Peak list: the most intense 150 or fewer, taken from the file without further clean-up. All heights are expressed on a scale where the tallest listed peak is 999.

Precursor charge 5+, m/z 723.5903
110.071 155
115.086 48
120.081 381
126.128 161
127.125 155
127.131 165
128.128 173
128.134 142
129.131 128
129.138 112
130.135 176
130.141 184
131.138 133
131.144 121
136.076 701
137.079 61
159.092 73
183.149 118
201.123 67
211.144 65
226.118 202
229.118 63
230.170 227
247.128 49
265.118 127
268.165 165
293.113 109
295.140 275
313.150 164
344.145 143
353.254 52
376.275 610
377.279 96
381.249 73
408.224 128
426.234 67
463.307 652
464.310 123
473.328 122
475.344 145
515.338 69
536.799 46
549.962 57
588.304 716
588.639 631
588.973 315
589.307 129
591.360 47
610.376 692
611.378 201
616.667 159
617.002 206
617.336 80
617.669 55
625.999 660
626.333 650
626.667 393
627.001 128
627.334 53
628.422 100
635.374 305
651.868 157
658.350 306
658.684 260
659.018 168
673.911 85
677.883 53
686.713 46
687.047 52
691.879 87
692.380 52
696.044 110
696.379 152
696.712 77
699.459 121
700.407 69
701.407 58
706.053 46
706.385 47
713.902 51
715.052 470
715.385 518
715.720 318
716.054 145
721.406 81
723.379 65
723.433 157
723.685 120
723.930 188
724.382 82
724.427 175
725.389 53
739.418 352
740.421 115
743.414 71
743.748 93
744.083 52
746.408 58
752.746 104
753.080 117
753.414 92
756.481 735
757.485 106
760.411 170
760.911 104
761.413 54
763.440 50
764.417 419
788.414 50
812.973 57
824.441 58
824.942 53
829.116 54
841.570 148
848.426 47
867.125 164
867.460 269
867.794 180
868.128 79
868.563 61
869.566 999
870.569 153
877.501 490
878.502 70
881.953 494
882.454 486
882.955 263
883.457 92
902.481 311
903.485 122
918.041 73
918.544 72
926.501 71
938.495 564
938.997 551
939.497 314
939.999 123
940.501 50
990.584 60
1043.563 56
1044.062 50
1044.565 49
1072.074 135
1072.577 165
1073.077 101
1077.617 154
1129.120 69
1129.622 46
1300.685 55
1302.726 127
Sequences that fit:
* (+229.16)-MHAAYIRPGGVHQDLPLGLLDDIYEFSK(+229.16) 0.99
PTMs: a TMT 6/10/11-plex tag on the N-terminus and a TMT 6/10/11-plex tag on K28; Chemical formula: C160[13C]8H259N39[15N]2O45S; Calculated monoisotopic mass: 3612.9169 Da; Precursor error: -0.5 ppm; Backbone bonds with an ion: 16 of 27; Taxon: Mus musculus; Residues the ladder does not order: M1-R7, P8-V11, L20-D22
What each peak is:
b14^3	588.30
imm Y	136.08
y3	610.38
b15^3	626.00
y2	463.31
b15^3+i	626.33
b14^3+i	588.64
y1	376.28
b15^2	938.50
b15^2+i	939.00
b18^3+i	715.39
b14^2	881.95
b14^2+i	882.45
b18^3	715.05
b15^3+2i	626.67
imm F	120.08
y4	739.42
b18^3+2i	715.72
b14^3+2i	588.97
b15^2+2i	939.50
y5	902.48
b16^3	658.35
b22^3+i	867.46
b14^2+2i	882.96
b16^3+i	658.68
tag ion	230.17
y3+i	611.38
tag reporter	130.14
b22^3+2i	867.79
tag reporter	130.14
tag reporter	128.13
b12^2	760.41
b16^3+2i	659.02
internal-PLG	268.17
tag reporter	127.13
b18^2+i	1072.58
b22^3	867.13
tag reporter	126.13
tag reporter	127.13
imm H	110.07
b17^3+i	696.38
b18^3+3i	716.05
internal-LDD	344.15
tag reporter	128.13
b18^2	1072.07
tag reporter	131.14
b14^3+3i	589.31
tag reporter	129.13
b15^3+3i	627.00
internal-YE-CO	265.12
y2+i	464.31
b15^2+3i	940.00
y5+i	903.49
tag reporter	131.14
internal-LP-CO	183.15
b19^3+i	753.08
y4+i	740.42
tag reporter	129.14
b17^3	696.04
internal-YE	293.11
b19^3	752.75
b12^2+i	760.91
b18^2+2i	1073.08
y1+i	377.28
b14^2+3i	883.46
b19^3+2i	753.41
b11^2	691.88
y4-H2O	721.41
b22^3+3i	868.13
b17^3+2i	696.71
internal-LPLG	381.25
internal-DL-CO	201.12
internal-LP	211.14
internal-DL	229.12
imm Y+i	137.08
b13^2	824.44
b13^3	549.96
b17^2	1043.56
b12^2+2i	761.41
b13^2+i	824.94
b11^2+i	692.38
b17^2+i	1044.06
b17^2+2i	1044.57
b7^2	536.80
Further peaks fit a co-eluting peptide: (+229.16)-AITIAGIPQSIIEC(+57.02)VK(+229.16), charge 3, m/z 724.43; its peaks: y2 475.34, b3 515.34, b4 628.42, y3 635.37, b5 699.46, b6 756.48, y4 764.42, b7 869.57, y5 877.50, y6 990.58, y7 1077.62, y9 1302.73

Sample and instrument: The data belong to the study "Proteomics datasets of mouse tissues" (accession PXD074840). Source organism: Mus musculus. Proteolysis: trypsin. Instrument = Orbitrap Exploris 240; fragmentation = HCD.